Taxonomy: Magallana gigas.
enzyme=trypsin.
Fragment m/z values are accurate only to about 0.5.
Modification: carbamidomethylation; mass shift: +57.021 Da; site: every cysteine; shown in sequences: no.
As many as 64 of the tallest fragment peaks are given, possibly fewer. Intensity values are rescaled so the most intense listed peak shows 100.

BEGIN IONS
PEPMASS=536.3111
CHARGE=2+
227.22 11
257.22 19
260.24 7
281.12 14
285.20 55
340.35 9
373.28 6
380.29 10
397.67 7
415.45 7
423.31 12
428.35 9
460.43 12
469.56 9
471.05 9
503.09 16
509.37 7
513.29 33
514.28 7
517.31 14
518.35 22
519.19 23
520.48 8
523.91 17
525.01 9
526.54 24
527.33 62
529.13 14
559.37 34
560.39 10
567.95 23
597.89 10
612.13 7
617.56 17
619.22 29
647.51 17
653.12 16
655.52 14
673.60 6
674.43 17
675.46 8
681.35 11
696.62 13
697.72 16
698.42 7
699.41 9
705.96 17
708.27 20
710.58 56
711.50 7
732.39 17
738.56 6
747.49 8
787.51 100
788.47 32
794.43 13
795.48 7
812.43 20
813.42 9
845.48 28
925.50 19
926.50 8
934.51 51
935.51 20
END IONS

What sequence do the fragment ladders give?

Precursor: m/z 536.3111; charge: 2+; neutral mass: 1070.608 Da.

Here is the y series, read from the C-terminus and starting from water plus a proton (19.018):
y2 260.24: +241.22 = a mass that would fit K/Q + L/I
y3 373.28: +113.04 = L/I
y4 460.43: +87.15 = S
y5 559.37: +98.94 = V
y6 674.43: +115.06 = D
y7 787.51: +113.08 = L/I
y8 934.51: +147.00 = F
Mass difference, last y ion to MH+: 137.10 = H

The b series is read from the N-terminus and starts from a proton (1.007):
b2 285.20: +284.19 = a mass that would fit F + H, or H + M(+15.99), or K/Q + R
b4 513.29: +228.09 = a mass that would fit D + L/I, or E + V, or M + P, or N + N
b 699.41: +186.12 = a mass that would fit W, or A + D, or E + G, or S + V
b 812.43: +113.02 = L/I
b 925.50: +113.07 = L/I
From: last b ion; to: whole peptide (MH+ - H2O); difference: 128.10 = K/Q

The match is the peptide HFLDVSIIK. Its calculated mass is 1070.612 Da. Telling L from I or K from Q takes more than these masses.

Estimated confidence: 99%
Ion assignments: 260.24 -> y2 | 373.28 -> y3 | 460.43 -> y4 | 559.37 -> y5 | 674.43 -> y6 | 787.51 -> y7 | 934.51 -> y8 | 285.20 -> b2 | 513.29 -> b4 | 699.41 -> b6 | 812.43 -> b7 | 925.50 -> b8 | 380.29 -> b3-H2O | 681.35 -> b6-H2O | 794.43 -> b7-H2O | 257.22 -> a2 or b4²⁺ | 527.33 -> precursor-H2O²⁺ | 514.28 -> b4 13C | 560.39 -> y5 13C | 675.46 -> y6 13C | 788.47 -> y7 13C | 795.48 -> b7-H2O 13C | 813.42 -> b7 13C | 926.50 -> b8 13C | 935.51 -> y8 13C